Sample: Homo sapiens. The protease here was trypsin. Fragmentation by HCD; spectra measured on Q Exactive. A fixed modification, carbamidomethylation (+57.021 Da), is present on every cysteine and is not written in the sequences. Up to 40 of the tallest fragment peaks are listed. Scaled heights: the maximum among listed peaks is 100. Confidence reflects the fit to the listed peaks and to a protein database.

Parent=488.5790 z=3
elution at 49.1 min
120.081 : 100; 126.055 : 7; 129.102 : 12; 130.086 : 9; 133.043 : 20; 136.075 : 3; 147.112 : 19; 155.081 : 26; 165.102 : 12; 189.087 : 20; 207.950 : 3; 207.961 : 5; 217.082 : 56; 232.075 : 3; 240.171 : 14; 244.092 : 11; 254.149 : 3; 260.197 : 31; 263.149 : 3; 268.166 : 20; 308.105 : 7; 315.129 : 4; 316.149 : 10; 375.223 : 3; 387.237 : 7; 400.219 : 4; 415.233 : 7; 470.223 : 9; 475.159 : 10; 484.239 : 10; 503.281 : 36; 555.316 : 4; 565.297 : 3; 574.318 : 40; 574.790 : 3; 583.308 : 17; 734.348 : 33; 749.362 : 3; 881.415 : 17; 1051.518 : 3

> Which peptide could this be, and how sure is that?
1) SEVPGIFCAGADLK (near certain, 99%)

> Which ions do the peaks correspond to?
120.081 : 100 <immonium F>; 126.055 : 7 <?>; 129.102 : 12 <y1-H2O>; 130.086 : 9 <y1-NH3>; 133.043 : 20 <immonium C(cam)>; 136.075 : 3 <?>; 147.112 : 19 <y1>; 155.081 : 26 <int(PG)>; 165.102 : 12 <?>; 189.087 : 20 <a2>; 207.950 : 3 <?>; 207.961 : 5 <?>; 217.082 : 56 <b2>; 232.075 : 3 <int(CA)>; 240.171 : 14 <?>; 244.092 : 11 <int(GAD)>; 254.149 : 3 <int(VPG)>; 260.197 : 31 <y2>; 263.149 : 3 <?>; 268.166 : 20 <int(PGI)>; 308.105 : 7 <int(FC)>; 315.129 : 4 <int(AGAD)>; 316.149 : 10 <b3>; 375.223 : 3 <y3>; 387.237 : 7 <?>; 400.219 : 4 <?>; 415.233 : 7 <int(PGIF)>; 470.223 : 9 <b5>; 475.159 : 10 <?>; 484.239 : 10 <?>; 503.281 : 36 <y5>; 555.316 : 4 <a6>; 565.297 : 3 <b6-H2O>; 574.318 : 40 <y6>; 574.790 : 3 <y11(2+)>; 583.308 : 17 <b6>; 734.348 : 33 <y7>; 749.362 : 3 <?>; 881.415 : 17 <y8>; 1051.518 : 3 <y10>

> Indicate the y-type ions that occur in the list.
y1, y2, y3, y5, y6, y7, y8, y10 and y11.

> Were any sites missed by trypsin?
Zero.